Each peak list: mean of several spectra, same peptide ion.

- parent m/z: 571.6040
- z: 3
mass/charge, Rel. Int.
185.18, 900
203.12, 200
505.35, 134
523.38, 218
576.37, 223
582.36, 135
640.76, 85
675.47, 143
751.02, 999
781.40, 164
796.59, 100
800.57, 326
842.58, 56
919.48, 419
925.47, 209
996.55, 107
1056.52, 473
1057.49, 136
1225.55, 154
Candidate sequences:
#1 IVSDEIHDEVANDEK: 0.99
Mods: none | Formula: C71H113N19O30 | Cleavages seen: 7 of 14 | Order not fixed by the main ion series: S3-I6, D8-E9, N12-K15
Matched peaks:
* 185.18 = a2
* 505.35 = y4
* 576.37 = y5
* 675.47 = y6
* 751.02 = y13^2
* 800.57 = y14^2
* 919.48 = y8
* 1056.52 = y9
* 1057.49 = y9+i

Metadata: The sample was obtained from Zea mays. The peptide ions were fragmented by HCD. Fragment masses are of low resolution, good to about 0.5 m/z.